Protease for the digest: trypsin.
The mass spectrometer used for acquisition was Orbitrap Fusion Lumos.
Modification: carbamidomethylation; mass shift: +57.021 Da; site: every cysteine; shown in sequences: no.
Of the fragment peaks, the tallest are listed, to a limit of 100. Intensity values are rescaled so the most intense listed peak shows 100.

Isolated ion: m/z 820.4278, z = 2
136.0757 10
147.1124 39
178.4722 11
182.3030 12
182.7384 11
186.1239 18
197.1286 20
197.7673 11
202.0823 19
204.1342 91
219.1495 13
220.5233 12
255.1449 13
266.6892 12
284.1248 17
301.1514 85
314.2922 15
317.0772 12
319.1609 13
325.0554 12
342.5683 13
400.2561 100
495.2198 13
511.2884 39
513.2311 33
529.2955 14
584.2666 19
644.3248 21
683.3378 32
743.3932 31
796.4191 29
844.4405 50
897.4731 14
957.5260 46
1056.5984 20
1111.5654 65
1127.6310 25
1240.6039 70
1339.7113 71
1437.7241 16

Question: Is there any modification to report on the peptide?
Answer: No.

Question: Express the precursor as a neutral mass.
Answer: 1638.841 Da, the result of (m/z minus 1.00728) times 2.

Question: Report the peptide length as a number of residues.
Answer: 16 residues.

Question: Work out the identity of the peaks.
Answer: y1 (147.1124) | y2 (204.1342) | y4 (400.2561) | y5 (529.2955) | y6 (644.3248) | y7 (743.3932) | y8 (844.4405) | y9 (957.5260) | y10 (1056.5984) | y11 (1127.6310) | y13 (1339.7113) | b2 (186.1239) | b3 (301.1514) | b5 (513.2311) | b6 (584.2666) | b7 (683.3378) | b8 (796.4191) | b9 (897.4731) | b11 (1111.5654) | b12 (1240.6039) | y5-H2O (511.2884) | y14-NH3 (1437.7241) | b3-NH3 (284.1248) | b5-H2O (495.2198) | PV internal (197.1286)

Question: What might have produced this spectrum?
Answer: KGDPDAVLTVDEPVGK (confidence 99%)